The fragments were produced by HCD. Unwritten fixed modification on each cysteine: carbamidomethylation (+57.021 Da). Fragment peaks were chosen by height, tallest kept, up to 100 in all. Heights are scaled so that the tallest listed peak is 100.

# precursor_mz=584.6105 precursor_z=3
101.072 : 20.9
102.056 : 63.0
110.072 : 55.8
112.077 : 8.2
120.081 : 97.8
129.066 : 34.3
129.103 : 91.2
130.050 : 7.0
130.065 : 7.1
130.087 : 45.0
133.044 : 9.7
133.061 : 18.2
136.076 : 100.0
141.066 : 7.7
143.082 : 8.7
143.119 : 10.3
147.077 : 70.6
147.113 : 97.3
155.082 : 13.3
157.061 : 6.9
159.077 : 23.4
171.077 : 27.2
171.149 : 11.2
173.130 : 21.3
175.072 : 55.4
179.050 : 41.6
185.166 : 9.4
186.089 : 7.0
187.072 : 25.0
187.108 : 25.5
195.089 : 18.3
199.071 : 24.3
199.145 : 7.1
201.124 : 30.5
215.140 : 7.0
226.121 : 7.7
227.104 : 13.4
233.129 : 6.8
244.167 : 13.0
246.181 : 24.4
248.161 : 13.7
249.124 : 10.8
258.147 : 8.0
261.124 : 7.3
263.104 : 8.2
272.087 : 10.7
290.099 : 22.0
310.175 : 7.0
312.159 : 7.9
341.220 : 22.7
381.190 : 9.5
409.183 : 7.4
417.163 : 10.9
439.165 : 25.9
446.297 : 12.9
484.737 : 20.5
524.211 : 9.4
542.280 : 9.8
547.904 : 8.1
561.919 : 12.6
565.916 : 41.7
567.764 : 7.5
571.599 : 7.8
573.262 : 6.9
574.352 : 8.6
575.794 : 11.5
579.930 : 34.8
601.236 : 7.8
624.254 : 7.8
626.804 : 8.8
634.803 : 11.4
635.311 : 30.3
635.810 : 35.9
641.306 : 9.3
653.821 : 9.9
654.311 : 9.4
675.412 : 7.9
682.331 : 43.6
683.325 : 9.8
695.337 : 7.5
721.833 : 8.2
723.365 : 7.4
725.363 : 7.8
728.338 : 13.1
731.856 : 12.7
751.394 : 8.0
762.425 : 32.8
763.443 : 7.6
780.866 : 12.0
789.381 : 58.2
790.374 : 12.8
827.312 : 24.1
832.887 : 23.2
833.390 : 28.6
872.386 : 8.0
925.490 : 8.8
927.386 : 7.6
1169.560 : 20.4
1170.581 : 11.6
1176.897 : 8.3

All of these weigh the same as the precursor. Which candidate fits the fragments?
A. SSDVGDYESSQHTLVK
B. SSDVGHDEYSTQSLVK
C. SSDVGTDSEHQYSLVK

B

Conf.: high
Ions assigned:
- 101.07: imm(Q)
- 102.06: imm(E)
- 110.07: imm(H)
- 129.10: y1-H2O
- 130.09: y1-NH3
- 136.08: imm(Y)
- 147.08: a2
- 147.11: y1
- 157.06: b2-H2O
- 175.07: b2
- 215.14: y4-NH3++
- 246.18: y2
- 272.09: b3-H2O
- 290.10: b3
- 409.18: int DVGH
- 446.30: y4
- 574.35: y5
- 653.82: y11++
- 675.41: y6
- 682.33: y12++
- 731.86: y13++
- 762.43: y7
- 780.87: y14-NH3++
- 789.38: y14++
- 827.31: b8
- 832.89: y15++
- 833.39: y15++ isotope
- 925.49: y8
- 1169.56: y10